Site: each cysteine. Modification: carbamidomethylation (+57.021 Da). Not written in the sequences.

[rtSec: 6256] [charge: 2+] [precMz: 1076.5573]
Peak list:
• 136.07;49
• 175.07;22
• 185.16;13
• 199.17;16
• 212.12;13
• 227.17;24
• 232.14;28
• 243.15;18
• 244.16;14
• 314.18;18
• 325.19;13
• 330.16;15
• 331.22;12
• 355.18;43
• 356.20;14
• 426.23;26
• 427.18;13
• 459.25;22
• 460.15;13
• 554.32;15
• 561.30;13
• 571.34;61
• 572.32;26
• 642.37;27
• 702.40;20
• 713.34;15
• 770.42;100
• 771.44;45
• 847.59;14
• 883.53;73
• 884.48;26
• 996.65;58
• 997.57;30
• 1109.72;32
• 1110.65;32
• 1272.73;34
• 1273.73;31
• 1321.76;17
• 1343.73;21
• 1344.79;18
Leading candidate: FGYSPEQAYLLLGAAPIEGR
Confidence: 99%
Chemical formula: C100H150N24O29 | Intensity explained: 65% | Bonds covered: 11 of 19 | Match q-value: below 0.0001 | Organism: Mycolicibacterium smegmatis | Observed mass: 2151.100 Da
Annotated peaks:
mz,ion
175.07,y(1)
232.14,y(2)
571.34,y(5)
642.37,y(6)
713.34,y(7)
770.42,y(8)
883.53,y(9)
996.65,y(10)
1109.72,y(11)
1272.73,y(12)
1343.73,y(13)
554.32,y(5)-NH3
136.07,Y immonium
572.32,y(5) 13C
771.44,y(8) 13C
884.48,y(9) 13C
997.57,y(10) 13C
1273.73,y(12) 13C
1344.79,y(13) 13C

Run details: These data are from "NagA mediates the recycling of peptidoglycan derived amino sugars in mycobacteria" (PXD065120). Sampled organism(s): Mycolicibacterium smegmatis. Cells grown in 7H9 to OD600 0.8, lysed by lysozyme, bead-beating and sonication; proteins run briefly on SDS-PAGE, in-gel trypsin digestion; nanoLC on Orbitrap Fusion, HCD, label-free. Experimental condition: material: whole cells; medium: Middlebrook 7H9; time: mid-exponential phase (OD600 0.8); genotype: nagA deletion mutant. Peptides were produced with trypsin as the protease. Data acquired on Orbitrap Fusion. Low-resolution MS/MS; allow 0.5 m/z on fragment masses.